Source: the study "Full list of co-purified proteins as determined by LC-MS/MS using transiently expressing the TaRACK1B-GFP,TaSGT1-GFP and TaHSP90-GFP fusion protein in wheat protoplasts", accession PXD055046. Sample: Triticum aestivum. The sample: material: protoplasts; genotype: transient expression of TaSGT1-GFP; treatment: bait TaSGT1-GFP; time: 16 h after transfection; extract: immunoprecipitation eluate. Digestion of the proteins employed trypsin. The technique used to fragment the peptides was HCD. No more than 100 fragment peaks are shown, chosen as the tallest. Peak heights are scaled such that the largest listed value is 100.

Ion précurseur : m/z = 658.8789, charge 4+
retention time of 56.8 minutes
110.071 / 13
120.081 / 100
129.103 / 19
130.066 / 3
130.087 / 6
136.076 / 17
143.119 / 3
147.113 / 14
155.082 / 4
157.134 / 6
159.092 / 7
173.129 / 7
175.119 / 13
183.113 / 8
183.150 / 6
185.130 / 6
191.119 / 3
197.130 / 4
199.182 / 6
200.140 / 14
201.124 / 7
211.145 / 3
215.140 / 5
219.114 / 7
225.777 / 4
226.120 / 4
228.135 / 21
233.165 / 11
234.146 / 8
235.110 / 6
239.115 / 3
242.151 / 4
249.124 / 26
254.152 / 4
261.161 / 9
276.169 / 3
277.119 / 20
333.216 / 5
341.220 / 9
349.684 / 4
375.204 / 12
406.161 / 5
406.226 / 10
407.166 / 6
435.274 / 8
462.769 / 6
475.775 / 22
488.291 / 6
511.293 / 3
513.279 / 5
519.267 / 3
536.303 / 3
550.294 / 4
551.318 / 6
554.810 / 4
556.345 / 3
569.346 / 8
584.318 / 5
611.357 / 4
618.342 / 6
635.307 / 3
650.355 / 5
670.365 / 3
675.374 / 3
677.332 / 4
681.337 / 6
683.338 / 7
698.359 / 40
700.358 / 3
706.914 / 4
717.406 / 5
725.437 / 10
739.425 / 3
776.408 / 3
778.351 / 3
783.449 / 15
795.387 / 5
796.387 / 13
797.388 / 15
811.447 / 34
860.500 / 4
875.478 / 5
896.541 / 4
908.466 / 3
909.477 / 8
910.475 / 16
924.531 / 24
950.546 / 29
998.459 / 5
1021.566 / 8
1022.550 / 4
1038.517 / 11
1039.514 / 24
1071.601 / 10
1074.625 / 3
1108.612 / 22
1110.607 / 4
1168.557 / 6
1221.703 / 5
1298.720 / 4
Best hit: RVQEANIIFLNLISAPQGVHVVSK, near certain
Monoisotopic mass: 2631.4861 Da
Matched intensity: 61%
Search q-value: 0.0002
Marked peaks: y1 = 147.113; y2 = 234.146; y3 = 333.216; y5 = 569.346; y7 = 725.437; y9 = 950.546; y9^2 = 475.775; y10^2 = 511.293; y11 = 1108.612; y11^2 = 554.810; y12 = 1221.703; y12^2 = 611.357; b4 = 513.279; b5 = 584.318; b6 = 698.359; b6^2 = 349.684; b7 = 811.447; b7^2 = 406.226; b8 = 924.531; b8^2 = 462.769; b9 = 1071.601; b9^2 = 536.303; b11 = 1298.720; y1-H2O = 129.103; y1-NH3 = 130.087; y5-H2O^2 = 276.169; b2-NH3^2 = 120.081; b6-NH3 = 681.337; a6 = 670.365; a7 = 783.449; a8 = 896.541; int. IS-CO = 173.129; int. IS-H2O = 183.113; int. VQ-CO = 200.140; int. IS = 201.124; int. PQ = 226.120; int. VQ = 228.135; int. IF-CO = 233.165; int. IF = 261.161; int. NII = 341.220; int. FLN = 375.204; int. NIIF = 488.291; int. PQGVH = 519.267; int. PQGVHV = 618.342; imm. H = 110.071
Likely co-fragmented peptide: FEELNMDLFR (2+), giving y1 = 175.119; b2 = 277.119; b3 = 406.161; y3 = 435.274; y6 = 795.387; y7 = 908.466